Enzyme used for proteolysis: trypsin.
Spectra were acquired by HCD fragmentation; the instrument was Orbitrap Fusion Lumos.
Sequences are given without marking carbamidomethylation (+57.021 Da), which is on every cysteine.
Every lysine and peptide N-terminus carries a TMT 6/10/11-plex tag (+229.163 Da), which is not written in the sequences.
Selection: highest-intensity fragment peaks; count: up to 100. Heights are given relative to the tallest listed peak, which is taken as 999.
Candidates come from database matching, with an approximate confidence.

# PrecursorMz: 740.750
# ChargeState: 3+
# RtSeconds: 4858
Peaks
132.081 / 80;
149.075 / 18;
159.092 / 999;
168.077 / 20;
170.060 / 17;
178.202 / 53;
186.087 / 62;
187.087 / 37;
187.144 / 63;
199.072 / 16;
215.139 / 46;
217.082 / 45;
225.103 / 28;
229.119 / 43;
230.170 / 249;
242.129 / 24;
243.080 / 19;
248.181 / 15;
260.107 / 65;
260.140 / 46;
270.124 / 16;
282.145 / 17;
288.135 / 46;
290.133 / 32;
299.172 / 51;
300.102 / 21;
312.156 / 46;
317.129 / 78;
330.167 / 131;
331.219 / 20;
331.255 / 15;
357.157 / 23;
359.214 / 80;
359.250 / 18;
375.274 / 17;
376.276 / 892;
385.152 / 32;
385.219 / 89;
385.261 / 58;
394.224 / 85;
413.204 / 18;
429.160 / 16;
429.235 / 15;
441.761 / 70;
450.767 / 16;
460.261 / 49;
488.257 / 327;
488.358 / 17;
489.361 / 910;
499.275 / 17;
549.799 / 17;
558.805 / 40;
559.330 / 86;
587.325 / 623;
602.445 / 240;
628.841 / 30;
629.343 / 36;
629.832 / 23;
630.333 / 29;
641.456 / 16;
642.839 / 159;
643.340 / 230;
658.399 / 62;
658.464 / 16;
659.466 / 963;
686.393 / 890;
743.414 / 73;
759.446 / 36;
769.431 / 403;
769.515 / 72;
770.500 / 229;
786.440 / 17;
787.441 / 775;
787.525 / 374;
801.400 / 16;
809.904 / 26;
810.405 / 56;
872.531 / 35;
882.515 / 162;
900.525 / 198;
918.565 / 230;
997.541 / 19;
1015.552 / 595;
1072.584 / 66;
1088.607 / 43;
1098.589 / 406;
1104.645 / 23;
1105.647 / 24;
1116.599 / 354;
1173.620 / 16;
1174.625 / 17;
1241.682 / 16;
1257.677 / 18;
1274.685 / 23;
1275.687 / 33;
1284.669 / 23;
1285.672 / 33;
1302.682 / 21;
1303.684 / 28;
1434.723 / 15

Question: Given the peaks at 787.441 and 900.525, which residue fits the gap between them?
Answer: Gap of 113.084 observed, consistent with residue mass 113.084 for leucine or isoleucine (L/I).

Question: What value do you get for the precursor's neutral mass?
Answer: Subtract 1.00728 from the m/z and multiply the result by 3: 2219.228 Da.

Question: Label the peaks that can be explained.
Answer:
376.276 → y(1)
489.361 → y(2)
602.445 → y(3)
659.466 → y(4)
787.525 → y(5)
918.565 → y(6)
1104.645 → y(7)
359.214 → b(1)
488.257 → b(2)
587.325 → b(3)
686.393 → b(4)
787.441 → b(5)
900.525 → b(6)
1015.552 → b(7)
1116.599 → b(8)
1302.682 → b(9)
359.250 → y(1)-NH3
641.456 → y(4)-H2O
770.500 → y(5)-NH3
1303.684 → y(9)-NH3
769.431 → b(5)-H2O
882.515 → b(6)-H2O
997.541 → b(7)-H2O
1098.589 → b(8)-H2O
1284.669 → b(9)-H2O
331.219 → a(1)
460.261 → a(2)
559.330 → a(3)
658.399 → a(4)
759.446 → a(5)
872.531 → a(6)
1088.607 → a(8)
1274.685 → a(9)
186.087 → int QG
187.144 → int TI-CO
199.072 → int DT-H2O
215.139 → int TI
217.082 → int DT
229.119 → int EV
260.107 → int MQ
260.140 → int TW-CO
270.124 → int TW-H2O
288.135 → int TW
299.172 → int QGL
312.156 → int TID-H2O
317.129 → int MQG
330.167 → int TID
429.235 → int EVVT
159.092 → immonium W
230.170 → whole tag
1105.647 → y(7) M+1
1275.687 → a(9) M+1
1285.672 → b(9)-H2O M+1

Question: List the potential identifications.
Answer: EEVVTIDTWMQGLLK
Confidence: 0.99

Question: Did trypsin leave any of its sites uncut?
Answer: There are none.